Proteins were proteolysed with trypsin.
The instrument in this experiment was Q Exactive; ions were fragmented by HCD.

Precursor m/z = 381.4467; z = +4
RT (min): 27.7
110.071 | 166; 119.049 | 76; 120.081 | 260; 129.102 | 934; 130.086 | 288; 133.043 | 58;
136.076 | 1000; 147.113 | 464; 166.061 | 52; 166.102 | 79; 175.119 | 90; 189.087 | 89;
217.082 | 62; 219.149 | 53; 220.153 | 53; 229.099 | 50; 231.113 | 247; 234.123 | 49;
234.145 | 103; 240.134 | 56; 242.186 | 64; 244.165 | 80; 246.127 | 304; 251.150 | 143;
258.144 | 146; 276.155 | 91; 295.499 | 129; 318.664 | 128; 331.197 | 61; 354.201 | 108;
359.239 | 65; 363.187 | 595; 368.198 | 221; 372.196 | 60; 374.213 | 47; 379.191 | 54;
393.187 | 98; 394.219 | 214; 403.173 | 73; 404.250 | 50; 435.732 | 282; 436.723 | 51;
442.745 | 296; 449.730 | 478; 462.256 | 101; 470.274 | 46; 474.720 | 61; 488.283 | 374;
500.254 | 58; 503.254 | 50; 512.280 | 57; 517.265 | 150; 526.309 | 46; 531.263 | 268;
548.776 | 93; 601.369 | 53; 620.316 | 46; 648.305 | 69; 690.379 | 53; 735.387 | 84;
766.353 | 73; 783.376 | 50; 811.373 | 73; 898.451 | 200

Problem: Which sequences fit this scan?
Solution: LHNDRVYYVSEK - very strong, 99%

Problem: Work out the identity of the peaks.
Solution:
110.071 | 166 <H immonium>; 119.049 | 76 <?>; 120.081 | 260 <?>; 129.102 | 934 <y1-H2O+>; 130.086 | 288 <y1-NH3+>; 133.043 | 58 <?>;
136.076 | 1000 <Y immonium>; 147.113 | 464 <y1+>; 166.061 | 52 <?>; 166.102 | 79 <?>; 175.119 | 90 <?>; 189.087 | 89 <SE-CO internal>;
217.082 | 62 <SE internal>; 219.149 | 53 <?>; 220.153 | 53 <?>; 229.099 | 50 <?>; 231.113 | 247 <?>; 234.123 | 49 <?>;
234.145 | 103 <?>; 240.134 | 56 <?>; 242.186 | 64 <?>; 244.165 | 80 <?>; 246.127 | 304 <?>; 251.150 | 143 <b2+>;
258.144 | 146 <y2-H2O+>; 276.155 | 91 <y2+>; 295.499 | 129 <?>; 318.664 | 128 <b5++>; 331.197 | 61 <?>; 354.201 | 108 <?>;
359.239 | 65 <?>; 363.187 | 595 <y3+>; 368.198 | 221 <b6++>; 372.196 | 60 <?>; 374.213 | 47 <?>; 379.191 | 54 <?>;
393.187 | 98 <?>; 394.219 | 214 <?>; 403.173 | 73 <?>; 404.250 | 50 <?>; 435.732 | 282 <?>; 436.723 | 51 <?>;
442.745 | 296 <?>; 449.730 | 478 <b7++>; 462.256 | 101 <y4+>; 470.274 | 46 <?>; 474.720 | 61 <?>; 488.283 | 374 <?>;
500.254 | 58 <?>; 503.254 | 50 <?>; 512.280 | 57 <?>; 517.265 | 150 <?>; 526.309 | 46 <?>; 531.263 | 268 <b8++>;
548.776 | 93 <?>; 601.369 | 53 <?>; 620.316 | 46 <?>; 648.305 | 69 <?>; 690.379 | 53 <?>; 735.387 | 84 <b6+>;
766.353 | 73 <?>; 783.376 | 50 <?>; 811.373 | 73 <?>; 898.451 | 200 <b7+>

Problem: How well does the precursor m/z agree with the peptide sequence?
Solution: By calculation the m/z is 381.4467, which means an error of +0.1 ppm.

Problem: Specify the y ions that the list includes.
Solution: y1, y2, y3 and y4.